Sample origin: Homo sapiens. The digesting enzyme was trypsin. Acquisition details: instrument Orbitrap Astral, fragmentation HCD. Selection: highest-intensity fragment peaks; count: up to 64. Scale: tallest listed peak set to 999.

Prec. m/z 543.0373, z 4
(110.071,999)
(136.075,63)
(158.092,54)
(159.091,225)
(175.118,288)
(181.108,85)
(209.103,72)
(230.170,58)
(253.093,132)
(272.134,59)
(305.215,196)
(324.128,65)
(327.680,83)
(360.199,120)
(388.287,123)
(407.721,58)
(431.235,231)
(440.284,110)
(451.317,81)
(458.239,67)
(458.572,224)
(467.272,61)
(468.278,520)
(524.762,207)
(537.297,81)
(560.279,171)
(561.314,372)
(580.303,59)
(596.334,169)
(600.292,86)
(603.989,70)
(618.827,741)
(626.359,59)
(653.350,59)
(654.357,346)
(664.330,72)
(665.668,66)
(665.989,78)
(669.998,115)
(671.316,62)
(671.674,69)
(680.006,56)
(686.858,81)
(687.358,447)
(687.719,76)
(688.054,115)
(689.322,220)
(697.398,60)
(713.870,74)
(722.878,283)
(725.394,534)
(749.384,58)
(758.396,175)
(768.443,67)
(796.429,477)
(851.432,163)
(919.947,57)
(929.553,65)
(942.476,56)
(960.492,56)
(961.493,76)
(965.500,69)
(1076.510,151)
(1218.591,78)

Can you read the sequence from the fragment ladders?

Converting the precursor at m/z 543.0373 (4+) to neutral mass gives 2168.120 Da.

Here is the y series, read from the C-terminus and starting from water plus a proton (19.018):
y1 175.118: +156.100 = R
y3 360.199: +185.081 = a gap, perhaps A + N, or G + Q
y4 431.235: +71.036 = A
y5 560.279: +129.044 = E
y6 689.322: +129.043 = E
Delta (MH+ - last y): 1479.81 = unidentified residues

The b ladder begins at 1.007 (a proton) and is read from the N-terminus:
b1 468.278: +467.271 = Y with the terminal +304.21
b2 654.357: +186.079 = W
b3 725.394: +71.037 = A
b4 796.429: +71.035 = A

From b 796.429, y 689.322 and the neutral mass: 684.38 = unidentified residues

From these steps alone: (tmtpro)-YWAA[684.38]EEA[185.081]R.

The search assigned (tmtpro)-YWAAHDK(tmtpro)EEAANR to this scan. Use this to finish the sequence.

HDK(tmtpro) accounts for the 684.38 gap (calc. 684.388).
AN accounts for the 185.081 gap (calc. 185.080).
Total: 2168.126 Da calculated, 2168.120 Da from the precursor.

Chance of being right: 99%
Labelled peaks: 110.071: immonium H | 618.827: y8^2 | 725.394: b3 | 468.278: b1 | 796.429: b4 | 687.358: y9^2 | 561.314: y7^2 | 654.357: b2 | 175.118: y1 | 722.878: y10^2 | 431.235: y4 | 159.091: immonium W | 458.572: y9^3 | 689.322: y6 | 524.762: b6^2 | 305.215: tag ion | 758.396: y11^2 | 560.279: y5 | 851.432: y12^2 | 253.093: int. HD | 360.199: y3 | 440.284: a1 | 181.108: int. AH-28 | 537.297: b8^3 | 713.870: y10-18^2 | 209.103: int. AH | 603.989: b10^3 | 458.239: b5-18^2 | 324.128: int. AHD | 136.075: immonium Y | 671.316: y6-18 | 697.398: a3 | 580.303: b9^3 | 272.134: y2-17 | 626.359: a2 | 749.384: y11-18^2 | 158.092: y1-17